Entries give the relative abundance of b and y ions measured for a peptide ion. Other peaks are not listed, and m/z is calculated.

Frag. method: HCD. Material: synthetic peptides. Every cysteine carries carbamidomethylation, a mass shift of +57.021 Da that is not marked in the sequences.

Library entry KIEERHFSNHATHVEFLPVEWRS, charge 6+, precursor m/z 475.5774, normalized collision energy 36
106.0499 ... 45 y1
224.6188 ... 2 y3^2
242.1863 ... 7 b2
262.1510 ... 18 y2
289.1401 ... 1 y4^2
314.1715 ... 2 b7^3
371.2289 ... 4 b3
387.2007 ... 3 y6^2
397.2194 ... 2 b6^2
426.8828 ... 2 b10^3
448.2303 ... 100 y3
470.7536 ... 3 b7^2
484.2444 ... 2 b12^3
500.5929 ... 3 y12^3
514.2696 ... 3 b8^2
524.2719 ... 27 y13^3
529.9307 ... 45 b13^3
562.9535 ... 21 b14^3
571.2911 ... 5 b9^2
577.2729 ... 92 y4
605.9677 ... 73 b15^3
639.8206 ... 6 b10^2
654.9905 ... 9 b16^3
656.3726 ... 5 b5
675.3391 ... 16 b11^2
676.3413 ... 10 y5
725.8629 ... 21 b12^2
794.3924 ... 19 b13^2
843.9266 ... 5 b14^2
908.4479 ... 10 b15^2

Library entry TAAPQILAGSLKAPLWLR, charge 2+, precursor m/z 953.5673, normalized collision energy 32
173.0921 ... 21 b2
175.1190 ... 18 y1
244.1292 ... 10 b3
288.2030 ... 6 y2
341.1819 ... 3 b4
469.2405 ... 15 b5
474.2823 ... 6 y3
582.3246 ... 23 b6
606.3666 ... 6 y11^2
662.9086 ... 8 y12^2
684.4191 ... 38 y5
695.4086 ... 8 b7
719.4507 ... 13 y13^2
755.4563 ... 34 y6
766.4457 ... 5 b8
783.4799 ... 4 y14^2
832.0063 ... 100 y15^2
867.5249 ... 22 y16^2
883.5512 ... 26 y7
996.6353 ... 16 y8
1083.6674 ... 18 y9
1140.6888 ... 84 y10
1211.7260 ... 86 y11
1222.7155 ... 5 b13
1324.8099 ... 76 y12
1437.8940 ... 21 y13
1565.9526 ... 6 y14
1663.0054 ... 11 y15

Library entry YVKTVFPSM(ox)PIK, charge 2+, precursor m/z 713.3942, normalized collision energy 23
147.1128 ... 4 y1
263.1390 ... 12 b2
357.2496 ... 11 y3
391.2340 ... 14 b3
492.2816 ... 20 b4
504.2850 ... 2 y4
582.3283 ... 100 y10^2
591.3501 ... 25 b5
631.8625 ... 6 y11^2
640.3414 ... 1 b11^2
688.3698 ... 45 y6
738.4185 ... 22 b6
835.4382 ... 58 y7
934.5067 ... 28 y8
1035.5543 ... 48 y9
1069.5387 ... 5 b9
1163.6493 ... 12 y10
1279.6755 ... 3 b11

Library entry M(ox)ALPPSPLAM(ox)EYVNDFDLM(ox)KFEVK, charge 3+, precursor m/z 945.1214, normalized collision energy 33
147.1128 ... 6 y1
219.0798 ... 90 b2
246.1812 ... 9 y2
332.1638 ... 100 b3
375.2238 ... 5 y3
429.2166 ... 3 b4
455.7570 ... 1 y7^2
522.2922 ... 11 y4
586.8046 ... 2 y9^2
650.3872 ... 8 y5
710.3542 ... 5 b7
797.4226 ... 4 y6
910.5067 ... 5 y7
1025.5336 ... 3 y8
1156.5360 ... 2 b20^2
1172.6021 ... 6 y9
1251.6002 ... 13 y21^2
1287.6289 ... 3 y10
1401.6719 ... 4 y11

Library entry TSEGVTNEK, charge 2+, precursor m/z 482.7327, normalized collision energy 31
147.1128 ... 21 y1
189.0870 ... 68 b2
276.1554 ... 14 y2
390.1983 ... 29 y3
474.2195 ... 19 b5
491.2460 ... 73 y4
590.3144 ... 13 y5
647.3359 ... 100 y6
776.3785 ... 81 y7
863.4105 ... 35 y8

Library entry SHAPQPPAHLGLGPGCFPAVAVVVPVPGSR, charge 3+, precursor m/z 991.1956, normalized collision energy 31
175.1190 ... 4 y1
225.0982 ... 100 b2
296.1353 ... 100 b3
416.2252 ... 21 y4
462.2278 ... 3 b9^2
515.2936 ... 1 y5
521.2466 ... 13 b5
547.2805 ... 3 b11^2
612.3464 ... 72 y6
618.2994 ... 2 b6
632.3333 ... 2 b13^2
711.4148 ... 30 y7
715.3522 ... 2 b7
786.3893 ... 3 b8
789.3857 ... 4 b16^2
810.4832 ... 39 y8
862.9199 ... 6 b17^2
883.4745 ... 2 y18^2
909.5516 ... 27 y9
923.4482 ... 3 b9
946.9648 ... 5 b19^2
968.5273 ... 4 y20^2
980.5887 ... 46 y10
996.4991 ... 4 b20^2
1025.0693 ... 1 y21^2
1032.0176 ... 6 b21^2
1036.5323 ... 2 b10
1079.6571 ... 15 y11
1081.5519 ... 2 b22^2
1093.5988 ... 5 y22^2
1150.6942 ... 9 y12
1206.6378 ... 6 b12
1226.1700 ... 36 y25^2
1247.7471 ... 59 y13
1263.6593 ... 6 b13
1338.7258 ... 7 y27^2
1374.2444 ... 1 y28^2
1394.8154 ... 6 y14
1554.8461 ... 3 y15
1611.8676 ... 2 y16
1708.9203 ... 6 y17
1724.8325 ... 2 b17
1765.9418 ... 8 y18
1879.0259 ... 1 y19
1936.0474 ... 7 y20

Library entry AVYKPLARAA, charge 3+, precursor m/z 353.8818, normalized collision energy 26
161.0921 ... 1 y2
171.1128 ... 5 b2
299.6872 ... 12 y6^2
317.1932 ... 1 y3
363.7347 ... 6 y7^2
388.2303 ... 6 y4
445.2664 ... 4 y8^2
494.8005 ... 3 y9^2
501.3144 ... 4 y5
559.3239 ... 1 b5
598.3671 ... 100 y6
726.4621 ... 3 y7
889.5254 ... 1 y8

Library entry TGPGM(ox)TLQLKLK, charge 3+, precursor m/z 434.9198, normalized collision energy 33
147.1128 ... 100 y1
159.0764 ... 76 b2
256.1292 ... 13 b3
260.1969 ... 65 y2
313.1506 ... 10 b4
388.2918 ... 36 y3
460.1860 ... 12 b5
495.8044 ... 8 y8^2
501.3759 ... 55 y4
522.2813 ... 8 b10^2
524.3152 ... 35 y9^2
572.8416 ... 70 y10^2
601.3523 ... 42 y11^2
629.4344 ... 41 y5
843.5662 ... 13 y7